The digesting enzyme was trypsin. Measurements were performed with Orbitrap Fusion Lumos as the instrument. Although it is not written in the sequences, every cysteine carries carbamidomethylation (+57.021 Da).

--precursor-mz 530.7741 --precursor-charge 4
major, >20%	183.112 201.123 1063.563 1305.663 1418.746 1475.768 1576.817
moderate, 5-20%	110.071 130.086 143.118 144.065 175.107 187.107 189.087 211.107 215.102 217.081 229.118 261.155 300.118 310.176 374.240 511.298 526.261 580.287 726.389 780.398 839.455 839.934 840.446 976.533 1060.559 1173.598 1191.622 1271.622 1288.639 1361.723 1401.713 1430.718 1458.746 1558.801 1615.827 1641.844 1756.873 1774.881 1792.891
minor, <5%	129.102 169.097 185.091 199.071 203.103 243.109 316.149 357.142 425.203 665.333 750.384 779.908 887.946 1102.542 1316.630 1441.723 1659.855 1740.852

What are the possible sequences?
EVVDTTGLNQSHLSQHLNK (99%)

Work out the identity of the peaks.
H immonium	110.071
y1-H2O	129.102
y1-NH3	130.086
internal TT-CO	175.107
internal TT-H2O	185.091
internal VD-CO	187.107
internal DT-CO	189.087
internal DT-H2O	199.071
a2	201.123
internal TT	203.103
b2-H2O	211.107
internal VD	215.102
internal DT	217.081
b2	229.118
internal NQ	243.109
y2	261.155
b3-H2O	310.176
internal VDT	316.149
y3	374.240
b4-H2O	425.203
y4	511.298
y6	726.389
y14-H2O++	779.908
y14-NH3++	780.398
y16-H2O++	887.946
y8	976.533
y9	1063.563
y10	1191.622
y11-NH3	1288.639
y11	1305.663
y12-NH3	1401.713
y12	1418.746
y13-NH3	1458.746
y13	1475.768
y14-H2O	1558.801
y14	1576.817
y15-H2O	1659.855
y16-H2O	1774.881
y16	1792.891

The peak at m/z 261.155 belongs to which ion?
m/z 261.155, ion y2, the last 2 residues (NK), charge 1+.

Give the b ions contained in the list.
b2.